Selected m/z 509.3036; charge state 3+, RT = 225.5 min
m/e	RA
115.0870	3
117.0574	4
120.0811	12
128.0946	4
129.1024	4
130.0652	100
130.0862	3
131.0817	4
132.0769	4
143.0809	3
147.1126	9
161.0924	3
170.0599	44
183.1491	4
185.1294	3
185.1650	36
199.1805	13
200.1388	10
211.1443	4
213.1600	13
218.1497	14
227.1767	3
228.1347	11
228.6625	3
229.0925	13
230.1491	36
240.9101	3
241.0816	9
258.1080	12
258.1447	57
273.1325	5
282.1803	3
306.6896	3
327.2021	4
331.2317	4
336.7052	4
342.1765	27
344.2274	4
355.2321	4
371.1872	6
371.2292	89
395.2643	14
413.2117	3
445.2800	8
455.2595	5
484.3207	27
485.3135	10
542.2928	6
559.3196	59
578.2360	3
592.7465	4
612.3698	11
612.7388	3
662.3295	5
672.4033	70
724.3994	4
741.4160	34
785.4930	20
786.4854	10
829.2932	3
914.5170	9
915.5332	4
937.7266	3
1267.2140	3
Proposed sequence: (cam)-TVLIQELINNIAK
Confidence: 70%
Fragment ions: {"129.10": "y1-H2O", "130.09": "y1-NH3", "131.08": "a1", "147.11": "y1", "185.13": "int. IA", "185.17": "int. VL-CO", "199.18": "int. LI-CO", "200.14": "y2-H2O", "213.16": "int. VL", "218.15": "y2", "227.18": "int. LI", "228.13": "int. IN", "229.09": "int. NN", "230.15": "a2", "258.11": "int. QE", "258.14": "b2", "331.23": "y3", "336.71": "y6^2", "342.18": "int. INN", "355.23": "int. LIQ", "371.23": "b3", "413.21": "int. NNIA", "445.28": "y4", "455.26": "int. LINN", "542.29": "y5-NH3", "559.32": "y5", "612.37": "b5", "672.40": "y6", "741.42": "b6", "785.49": "y7"}

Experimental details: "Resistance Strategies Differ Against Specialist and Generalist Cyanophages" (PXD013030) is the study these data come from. Recorded for this sample: organism: Synechococcus; treatment: cyanophage infection. Proteins were proteolysed with trypsin. Fragment spectra were generated by HCD and measured on Q Exactive.